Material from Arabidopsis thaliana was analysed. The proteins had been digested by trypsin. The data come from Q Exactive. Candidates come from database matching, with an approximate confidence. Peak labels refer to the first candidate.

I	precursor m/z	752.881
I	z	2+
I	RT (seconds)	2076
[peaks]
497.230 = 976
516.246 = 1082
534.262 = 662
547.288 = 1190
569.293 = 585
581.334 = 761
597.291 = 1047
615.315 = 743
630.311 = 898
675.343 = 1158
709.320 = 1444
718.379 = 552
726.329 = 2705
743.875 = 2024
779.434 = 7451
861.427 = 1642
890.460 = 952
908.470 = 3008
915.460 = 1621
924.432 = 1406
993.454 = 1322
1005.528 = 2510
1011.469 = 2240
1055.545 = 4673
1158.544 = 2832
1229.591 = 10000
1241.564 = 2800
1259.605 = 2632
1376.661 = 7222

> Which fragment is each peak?
581.334 is y5+, 779.434 is y7+, 908.470 is y8+, 1055.545 is y9+, 1229.591 is y10+, 1376.661 is y11+, 597.291 is b4+, 726.329 is b5+, 924.432 is b7+, 1011.469 is b8+, 1158.544 is b9+, 890.460 is y8-H2O+, 993.454 is b8-H2O+, 497.230 is b8-H2O++, 1241.564 is b10-H2O+, 569.293 is a4+, 743.875 is prec-H2O++, 534.262 is int(PTSFT)

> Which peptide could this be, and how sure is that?
- KFC[Propionamide]FEPTSFTVK [good, 90%]